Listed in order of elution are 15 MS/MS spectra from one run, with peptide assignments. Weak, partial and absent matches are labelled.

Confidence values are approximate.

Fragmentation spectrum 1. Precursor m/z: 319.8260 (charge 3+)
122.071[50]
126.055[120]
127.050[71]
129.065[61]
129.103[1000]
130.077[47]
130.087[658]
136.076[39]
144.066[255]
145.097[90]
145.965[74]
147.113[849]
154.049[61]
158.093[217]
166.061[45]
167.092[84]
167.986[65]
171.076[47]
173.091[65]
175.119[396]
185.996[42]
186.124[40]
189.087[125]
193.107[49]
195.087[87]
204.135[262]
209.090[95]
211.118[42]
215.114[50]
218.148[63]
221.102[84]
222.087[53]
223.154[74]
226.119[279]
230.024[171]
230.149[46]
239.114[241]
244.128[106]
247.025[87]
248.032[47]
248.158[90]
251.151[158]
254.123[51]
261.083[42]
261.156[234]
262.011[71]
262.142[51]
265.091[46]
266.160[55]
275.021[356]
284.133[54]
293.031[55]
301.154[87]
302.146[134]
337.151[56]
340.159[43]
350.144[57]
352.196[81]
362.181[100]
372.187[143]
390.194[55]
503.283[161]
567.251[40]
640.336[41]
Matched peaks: no assignments
Assignment: no reliable match

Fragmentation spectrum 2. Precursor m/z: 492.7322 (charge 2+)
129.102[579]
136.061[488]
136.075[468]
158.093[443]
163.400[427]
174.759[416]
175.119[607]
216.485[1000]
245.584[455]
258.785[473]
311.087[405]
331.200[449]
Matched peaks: no assignments
Assignment: no reliable match

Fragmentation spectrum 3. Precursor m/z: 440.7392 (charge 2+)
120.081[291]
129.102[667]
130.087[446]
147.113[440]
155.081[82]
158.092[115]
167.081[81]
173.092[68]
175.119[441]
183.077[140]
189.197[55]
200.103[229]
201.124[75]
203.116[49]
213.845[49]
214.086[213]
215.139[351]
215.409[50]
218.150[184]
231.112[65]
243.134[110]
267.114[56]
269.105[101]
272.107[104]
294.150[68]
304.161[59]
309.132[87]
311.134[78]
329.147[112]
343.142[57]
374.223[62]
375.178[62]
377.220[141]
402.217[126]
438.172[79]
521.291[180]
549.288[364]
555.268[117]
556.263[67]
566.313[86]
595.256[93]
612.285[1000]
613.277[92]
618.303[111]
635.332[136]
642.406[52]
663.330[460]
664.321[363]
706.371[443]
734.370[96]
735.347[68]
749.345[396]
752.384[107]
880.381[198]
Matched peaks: no assignments
Assignment: no peptide assigned

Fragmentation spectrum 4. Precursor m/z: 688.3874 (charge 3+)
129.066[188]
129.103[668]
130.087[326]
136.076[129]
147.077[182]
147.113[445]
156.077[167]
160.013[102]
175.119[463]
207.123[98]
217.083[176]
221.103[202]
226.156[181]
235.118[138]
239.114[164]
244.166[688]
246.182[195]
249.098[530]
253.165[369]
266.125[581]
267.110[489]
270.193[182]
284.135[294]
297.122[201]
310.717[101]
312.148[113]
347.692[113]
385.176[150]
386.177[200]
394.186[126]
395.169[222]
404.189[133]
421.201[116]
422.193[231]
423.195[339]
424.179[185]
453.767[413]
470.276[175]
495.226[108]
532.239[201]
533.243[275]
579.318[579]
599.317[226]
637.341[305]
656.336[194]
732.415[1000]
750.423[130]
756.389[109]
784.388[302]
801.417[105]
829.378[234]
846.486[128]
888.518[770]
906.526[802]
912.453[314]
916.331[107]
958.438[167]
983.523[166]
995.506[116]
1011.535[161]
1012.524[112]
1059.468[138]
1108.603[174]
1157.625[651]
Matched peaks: no assignments
Assignment: no confident match

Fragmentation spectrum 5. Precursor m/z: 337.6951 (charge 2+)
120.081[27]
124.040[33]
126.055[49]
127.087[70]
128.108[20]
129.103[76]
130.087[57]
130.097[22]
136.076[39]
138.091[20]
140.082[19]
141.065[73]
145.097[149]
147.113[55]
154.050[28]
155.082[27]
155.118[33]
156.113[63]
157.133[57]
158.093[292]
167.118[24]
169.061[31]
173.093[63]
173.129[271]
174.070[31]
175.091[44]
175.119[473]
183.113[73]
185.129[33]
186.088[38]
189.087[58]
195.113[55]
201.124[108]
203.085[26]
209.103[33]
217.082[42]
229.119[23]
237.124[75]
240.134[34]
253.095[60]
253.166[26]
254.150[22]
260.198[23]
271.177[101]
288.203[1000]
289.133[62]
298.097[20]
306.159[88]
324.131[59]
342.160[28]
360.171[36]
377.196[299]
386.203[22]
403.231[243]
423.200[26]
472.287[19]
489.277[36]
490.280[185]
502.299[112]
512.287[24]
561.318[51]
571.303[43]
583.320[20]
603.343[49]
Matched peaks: no assignments
Assignment: not identified

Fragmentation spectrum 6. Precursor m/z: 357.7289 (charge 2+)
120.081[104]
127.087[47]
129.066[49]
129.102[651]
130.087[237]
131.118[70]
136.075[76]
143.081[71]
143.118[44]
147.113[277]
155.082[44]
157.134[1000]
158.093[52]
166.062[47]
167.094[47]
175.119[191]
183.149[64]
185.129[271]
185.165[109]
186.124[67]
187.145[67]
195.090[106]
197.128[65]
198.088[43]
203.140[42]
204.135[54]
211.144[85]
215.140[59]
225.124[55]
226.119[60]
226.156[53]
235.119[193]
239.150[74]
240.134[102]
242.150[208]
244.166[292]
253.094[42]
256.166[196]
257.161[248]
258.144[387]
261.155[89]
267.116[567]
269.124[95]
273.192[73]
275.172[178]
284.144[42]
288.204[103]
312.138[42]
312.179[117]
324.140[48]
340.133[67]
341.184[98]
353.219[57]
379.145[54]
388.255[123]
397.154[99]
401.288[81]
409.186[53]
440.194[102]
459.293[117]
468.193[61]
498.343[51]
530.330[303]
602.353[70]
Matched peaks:
129.102,y1-H2O
130.087,y1-NH3
147.113,y1
157.134,a2
185.129,b2
256.166,b3
257.161,y2-H2O
258.144,y2-NH3
275.172,y2
388.255,y3
459.293,y4
530.330,y5
Assignment: ALAALQK
Match probability: 80%
Next best: something else 20%

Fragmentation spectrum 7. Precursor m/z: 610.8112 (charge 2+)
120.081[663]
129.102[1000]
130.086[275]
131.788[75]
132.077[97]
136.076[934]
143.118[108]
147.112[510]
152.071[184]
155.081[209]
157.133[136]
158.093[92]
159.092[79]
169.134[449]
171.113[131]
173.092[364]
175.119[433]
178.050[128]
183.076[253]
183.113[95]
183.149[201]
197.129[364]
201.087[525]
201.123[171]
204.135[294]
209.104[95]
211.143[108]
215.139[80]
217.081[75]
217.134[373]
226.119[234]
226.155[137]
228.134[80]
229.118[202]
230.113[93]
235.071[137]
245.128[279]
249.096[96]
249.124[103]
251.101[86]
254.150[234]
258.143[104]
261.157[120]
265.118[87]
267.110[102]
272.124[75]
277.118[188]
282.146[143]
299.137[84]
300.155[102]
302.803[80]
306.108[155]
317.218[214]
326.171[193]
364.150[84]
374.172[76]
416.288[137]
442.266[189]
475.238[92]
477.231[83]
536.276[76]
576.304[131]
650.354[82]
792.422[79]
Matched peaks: no assignments
Assignment: unidentified

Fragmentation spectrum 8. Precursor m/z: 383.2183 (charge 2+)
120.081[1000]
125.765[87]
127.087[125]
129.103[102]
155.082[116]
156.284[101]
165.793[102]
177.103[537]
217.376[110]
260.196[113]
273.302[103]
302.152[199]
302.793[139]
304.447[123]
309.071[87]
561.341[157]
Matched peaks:
120.081,imm F
127.087,int(GP-CO)
129.103,y1-H2O
155.082,int(GP)
177.103,a2
260.196,y2
302.152,int(FGP)
561.341,y5
Assignment: GFGPFLK
Match probability: 40%
Next best: something else 60%

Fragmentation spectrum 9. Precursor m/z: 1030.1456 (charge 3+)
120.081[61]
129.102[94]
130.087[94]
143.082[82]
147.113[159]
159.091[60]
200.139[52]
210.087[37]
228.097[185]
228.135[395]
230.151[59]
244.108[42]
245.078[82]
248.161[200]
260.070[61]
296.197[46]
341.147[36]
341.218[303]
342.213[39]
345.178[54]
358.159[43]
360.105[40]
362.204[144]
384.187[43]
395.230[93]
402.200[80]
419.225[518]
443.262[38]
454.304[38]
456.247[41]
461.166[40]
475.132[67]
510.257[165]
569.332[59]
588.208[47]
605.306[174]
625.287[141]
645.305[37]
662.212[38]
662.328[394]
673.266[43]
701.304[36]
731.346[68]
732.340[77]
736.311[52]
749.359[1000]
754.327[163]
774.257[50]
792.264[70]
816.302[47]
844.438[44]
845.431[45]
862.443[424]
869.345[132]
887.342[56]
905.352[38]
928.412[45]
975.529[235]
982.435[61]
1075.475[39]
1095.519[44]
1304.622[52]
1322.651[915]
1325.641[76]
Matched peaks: no assignments
Assignment: none found

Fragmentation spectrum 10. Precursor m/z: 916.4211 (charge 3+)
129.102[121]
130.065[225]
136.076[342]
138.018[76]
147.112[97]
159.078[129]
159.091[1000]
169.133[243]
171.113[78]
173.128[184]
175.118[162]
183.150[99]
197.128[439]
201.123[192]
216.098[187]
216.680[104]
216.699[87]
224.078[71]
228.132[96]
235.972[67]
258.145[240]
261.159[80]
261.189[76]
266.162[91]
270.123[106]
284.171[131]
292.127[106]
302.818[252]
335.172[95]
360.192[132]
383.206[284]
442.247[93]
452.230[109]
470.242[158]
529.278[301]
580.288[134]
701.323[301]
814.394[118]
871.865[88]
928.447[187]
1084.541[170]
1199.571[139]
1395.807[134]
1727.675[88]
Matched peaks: no assignments
Assignment: not identified

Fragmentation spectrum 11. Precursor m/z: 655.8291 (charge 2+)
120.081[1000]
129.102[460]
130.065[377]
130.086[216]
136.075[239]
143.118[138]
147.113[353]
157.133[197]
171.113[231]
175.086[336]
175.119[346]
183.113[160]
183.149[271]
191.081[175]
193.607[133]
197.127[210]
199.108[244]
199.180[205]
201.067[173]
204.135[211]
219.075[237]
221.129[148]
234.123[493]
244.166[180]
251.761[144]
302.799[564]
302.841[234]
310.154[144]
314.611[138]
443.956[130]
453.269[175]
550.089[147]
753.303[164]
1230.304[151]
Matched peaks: no assignments
Assignment: not identified

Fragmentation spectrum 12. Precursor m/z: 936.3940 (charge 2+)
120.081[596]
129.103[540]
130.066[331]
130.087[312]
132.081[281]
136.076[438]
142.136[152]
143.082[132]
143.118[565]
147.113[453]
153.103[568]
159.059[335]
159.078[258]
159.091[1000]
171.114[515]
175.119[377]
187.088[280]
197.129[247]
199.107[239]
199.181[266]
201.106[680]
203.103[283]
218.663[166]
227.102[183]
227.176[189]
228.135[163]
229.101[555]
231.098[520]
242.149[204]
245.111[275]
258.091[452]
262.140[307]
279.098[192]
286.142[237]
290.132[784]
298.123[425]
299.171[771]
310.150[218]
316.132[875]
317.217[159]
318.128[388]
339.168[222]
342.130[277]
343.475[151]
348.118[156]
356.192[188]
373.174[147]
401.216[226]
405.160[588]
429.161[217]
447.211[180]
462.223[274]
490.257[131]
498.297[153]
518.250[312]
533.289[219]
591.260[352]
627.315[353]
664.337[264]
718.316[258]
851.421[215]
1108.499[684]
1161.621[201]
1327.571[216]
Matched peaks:
120.081,imm F
129.103,y1-H2O
130.087,y1-NH3
147.113,y1
159.091,imm W
245.111,y2-NH3
262.140,y2
290.132,a2
298.123,int(PMS-H2O)
316.132,int(PMS)
318.128,b2
373.174,y3-H2O
405.160,int(PC[Carbamidomethyl]F)
462.223,y4
591.260,y5
851.421,y7
1108.499,y9
Assignment: MWPMSMPC[Carbamidomethyl]FIEAEDK
Match probability: 95%
Mass error: -1.5 ppm; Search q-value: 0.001; From protein: Glutamate--cysteine ligase (gshA, B4EUV9); Residues whose order the peaks leave open: M1-W2, P3-M6, P7-C8, F9-I10, A12-E13
Probable co-eluting peptide: GLQINAISPTIVMTDLGK, charge 2, m/z 936.02; its peaks: b2 171.114, b3 299.171, y3 317.217, y6 664.337, y11 1161.621

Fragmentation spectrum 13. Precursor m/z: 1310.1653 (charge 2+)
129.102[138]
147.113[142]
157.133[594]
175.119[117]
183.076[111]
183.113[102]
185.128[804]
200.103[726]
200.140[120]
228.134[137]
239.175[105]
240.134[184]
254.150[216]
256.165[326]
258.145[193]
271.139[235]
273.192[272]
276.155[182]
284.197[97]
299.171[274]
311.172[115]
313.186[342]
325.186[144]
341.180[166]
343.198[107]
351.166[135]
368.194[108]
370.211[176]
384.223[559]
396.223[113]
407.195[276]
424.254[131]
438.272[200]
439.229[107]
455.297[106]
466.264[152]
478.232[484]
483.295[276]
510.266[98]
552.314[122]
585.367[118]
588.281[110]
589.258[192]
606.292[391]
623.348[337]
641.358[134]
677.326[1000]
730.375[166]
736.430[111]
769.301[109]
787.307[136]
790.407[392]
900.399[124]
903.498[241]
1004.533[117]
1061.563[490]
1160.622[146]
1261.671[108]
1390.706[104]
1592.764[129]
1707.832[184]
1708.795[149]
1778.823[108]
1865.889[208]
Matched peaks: no assignments
Assignment: not identified

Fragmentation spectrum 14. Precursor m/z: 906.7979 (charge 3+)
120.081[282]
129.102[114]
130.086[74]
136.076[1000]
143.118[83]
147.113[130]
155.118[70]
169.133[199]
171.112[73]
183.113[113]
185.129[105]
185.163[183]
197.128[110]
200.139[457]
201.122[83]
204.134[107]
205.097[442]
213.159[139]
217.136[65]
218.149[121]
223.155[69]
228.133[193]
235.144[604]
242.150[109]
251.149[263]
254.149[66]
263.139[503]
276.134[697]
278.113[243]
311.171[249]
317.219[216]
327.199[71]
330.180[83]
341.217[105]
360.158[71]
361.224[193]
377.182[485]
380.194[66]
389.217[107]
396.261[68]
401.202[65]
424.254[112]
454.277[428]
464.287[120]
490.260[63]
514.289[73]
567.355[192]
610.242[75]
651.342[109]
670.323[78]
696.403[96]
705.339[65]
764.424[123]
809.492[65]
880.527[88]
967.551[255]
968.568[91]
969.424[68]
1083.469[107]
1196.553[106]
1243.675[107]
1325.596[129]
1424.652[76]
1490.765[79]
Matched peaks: no assignments
Assignment: no peptide assigned
Some peaks fit a peptide that may have been co-isolated: FGALVELNC[Carbamidomethyl]ETDFVAK, charge 2, m/z 906.95; its peaks: y1 147.113, b2 205.097, y2 218.149, b3 276.134, y3 317.219, b4 389.217, y4 464.287, y10 1196.553, y11 1325.596

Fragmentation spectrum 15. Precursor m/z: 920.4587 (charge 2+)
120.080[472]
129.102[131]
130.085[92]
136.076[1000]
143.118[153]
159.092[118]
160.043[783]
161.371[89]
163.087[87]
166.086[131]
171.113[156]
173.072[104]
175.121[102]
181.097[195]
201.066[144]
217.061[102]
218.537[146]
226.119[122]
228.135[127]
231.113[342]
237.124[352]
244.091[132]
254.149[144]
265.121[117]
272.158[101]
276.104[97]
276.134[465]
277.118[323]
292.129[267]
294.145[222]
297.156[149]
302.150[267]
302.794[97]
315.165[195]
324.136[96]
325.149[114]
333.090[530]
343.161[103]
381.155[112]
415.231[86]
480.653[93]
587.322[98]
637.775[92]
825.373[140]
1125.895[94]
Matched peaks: no assignments
Assignment: no reliable match

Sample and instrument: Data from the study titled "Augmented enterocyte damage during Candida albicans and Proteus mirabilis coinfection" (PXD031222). Species in the dataset: Candida albicans and Proteus mirabilis HI4320. The sample: strain: HI4320; medium: KBM cell culture medium; treatment: none (unconditioned medium); time: 5 h. Proteolysis: trypsin. The instrument was Q Exactive HF.